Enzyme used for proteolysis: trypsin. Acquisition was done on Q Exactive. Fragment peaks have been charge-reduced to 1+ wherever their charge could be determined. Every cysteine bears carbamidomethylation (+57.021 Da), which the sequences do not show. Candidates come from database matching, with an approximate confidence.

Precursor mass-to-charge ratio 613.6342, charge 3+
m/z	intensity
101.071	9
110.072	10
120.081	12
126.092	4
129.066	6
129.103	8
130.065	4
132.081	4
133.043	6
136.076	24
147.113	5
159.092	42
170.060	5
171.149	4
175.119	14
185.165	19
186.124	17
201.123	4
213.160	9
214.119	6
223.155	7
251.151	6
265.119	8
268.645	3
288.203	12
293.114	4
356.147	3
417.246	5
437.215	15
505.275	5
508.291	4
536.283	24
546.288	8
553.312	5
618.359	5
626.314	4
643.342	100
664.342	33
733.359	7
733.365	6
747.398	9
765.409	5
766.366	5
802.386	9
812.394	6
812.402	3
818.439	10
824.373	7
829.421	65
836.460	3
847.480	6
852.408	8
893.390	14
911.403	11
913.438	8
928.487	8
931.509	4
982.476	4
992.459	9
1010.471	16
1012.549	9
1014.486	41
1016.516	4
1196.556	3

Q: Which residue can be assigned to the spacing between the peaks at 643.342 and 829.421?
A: Between the peaks lies a gap of 186.079, matching tryptophan (W), for which the residue mass is 186.079.

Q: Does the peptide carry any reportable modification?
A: No.

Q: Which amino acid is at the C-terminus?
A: Arginine, R.

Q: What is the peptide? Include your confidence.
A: HIGEVQCSVWPEEIR (prob. 0.99)

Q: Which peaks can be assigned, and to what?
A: 643.342 -> y5, 829.421 -> y6, 159.092 -> imm(W), 664.342 -> b6, 536.283 -> b5, 1010.471 -> b9, 437.215 -> b4, 893.390 -> b8-18, 175.119 -> y1, 288.203 -> y2, 911.403 -> b8, 110.072 -> imm(H), 992.459 -> b9-18, 101.071 -> imm(Q), 546.288 -> y4, 928.487 -> y7, 824.373 -> b7, 223.155 -> a2, 251.151 -> b2, 812.394 -> y6-17, 133.043 -> imm(C(cam)), 417.246 -> y3, 766.366 -> y12^2+, 626.314 -> y5-17, 508.291 -> a5, 982.476 -> a9, 1196.556 -> b10, 356.147 -> internal-PEE, 268.645 -> b5^2+

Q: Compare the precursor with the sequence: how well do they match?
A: Theoretical m/z 613.6333; mass error +1.4 ppm.

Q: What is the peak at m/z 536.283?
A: m/z 536.283 is labelled b5, which refers to the first 5 residues (HIGEV), charge 1+.